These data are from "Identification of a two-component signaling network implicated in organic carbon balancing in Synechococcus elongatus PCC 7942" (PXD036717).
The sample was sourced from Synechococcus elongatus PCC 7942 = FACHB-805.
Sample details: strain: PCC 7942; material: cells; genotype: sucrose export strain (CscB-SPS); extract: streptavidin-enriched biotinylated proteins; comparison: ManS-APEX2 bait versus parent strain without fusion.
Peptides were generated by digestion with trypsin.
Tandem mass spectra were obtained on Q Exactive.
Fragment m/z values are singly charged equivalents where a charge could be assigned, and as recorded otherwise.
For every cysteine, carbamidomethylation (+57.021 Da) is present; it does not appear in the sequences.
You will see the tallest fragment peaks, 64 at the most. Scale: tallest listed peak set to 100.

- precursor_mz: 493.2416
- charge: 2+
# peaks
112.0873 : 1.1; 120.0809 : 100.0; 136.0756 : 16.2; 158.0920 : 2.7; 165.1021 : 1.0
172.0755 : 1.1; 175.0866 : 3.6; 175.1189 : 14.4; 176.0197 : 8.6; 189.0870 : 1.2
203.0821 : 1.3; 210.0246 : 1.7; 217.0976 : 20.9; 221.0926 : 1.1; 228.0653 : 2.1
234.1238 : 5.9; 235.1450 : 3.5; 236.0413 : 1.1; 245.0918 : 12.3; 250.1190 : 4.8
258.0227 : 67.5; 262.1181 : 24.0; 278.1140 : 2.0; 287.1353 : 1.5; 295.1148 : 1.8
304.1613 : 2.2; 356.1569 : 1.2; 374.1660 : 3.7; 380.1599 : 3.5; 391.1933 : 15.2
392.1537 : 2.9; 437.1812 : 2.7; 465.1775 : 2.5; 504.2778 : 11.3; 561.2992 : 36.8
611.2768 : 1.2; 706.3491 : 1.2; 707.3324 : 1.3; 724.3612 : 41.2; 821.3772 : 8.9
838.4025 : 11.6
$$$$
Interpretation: FNYGLSER
Confidence: 99%
Modifications: none | Theoretical neutral mass: 984.4665 Da | Precursor error: +2.2 ppm | Explained intensity: 72% | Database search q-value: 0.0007
Matched peaks:
112.0873: imm R-NH3
120.0809: imm F
136.0756: imm Y
158.0920: y1-NH3
175.1189: y1
221.0926: int YG
234.1238: a2
245.0918: b2-NH3
250.1190: int NY-CO
262.1181: b2
278.1140: int NY
287.1353: y2-NH3
304.1613: y2
374.1660: y3-NH3
391.1933: y3
465.1775: b4-NH3
504.2778: y4
561.2992: y5
706.3491: y6-H2O
707.3324: y6-NH3
724.3612: y6
821.3772: y7-NH3
838.4025: y7